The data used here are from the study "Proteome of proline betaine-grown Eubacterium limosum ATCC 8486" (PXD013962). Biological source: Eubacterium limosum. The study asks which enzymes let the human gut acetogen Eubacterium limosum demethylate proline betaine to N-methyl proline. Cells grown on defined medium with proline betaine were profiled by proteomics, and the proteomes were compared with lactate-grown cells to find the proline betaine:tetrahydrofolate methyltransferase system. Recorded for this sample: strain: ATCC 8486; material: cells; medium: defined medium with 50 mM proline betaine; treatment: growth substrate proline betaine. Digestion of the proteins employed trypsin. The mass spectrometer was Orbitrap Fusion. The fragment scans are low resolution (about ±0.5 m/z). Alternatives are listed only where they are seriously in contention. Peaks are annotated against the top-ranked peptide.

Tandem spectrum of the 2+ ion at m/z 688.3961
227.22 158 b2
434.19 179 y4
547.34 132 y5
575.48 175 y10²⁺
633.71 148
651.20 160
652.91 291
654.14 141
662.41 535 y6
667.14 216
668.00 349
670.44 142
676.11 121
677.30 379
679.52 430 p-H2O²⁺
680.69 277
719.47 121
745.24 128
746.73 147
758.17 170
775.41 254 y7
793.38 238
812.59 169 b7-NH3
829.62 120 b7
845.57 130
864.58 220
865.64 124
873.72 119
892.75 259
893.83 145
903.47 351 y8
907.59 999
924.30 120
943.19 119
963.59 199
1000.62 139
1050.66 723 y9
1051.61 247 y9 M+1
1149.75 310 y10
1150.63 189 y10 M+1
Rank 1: LLVFQLDLGTEK
Certainty: confident
Mods: none
Elemental formula: C64H106N14O19
Calculated monoisotopic mass: 1374.7759 Da
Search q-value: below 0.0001
Residues whose order the peaks leave open: G9-K12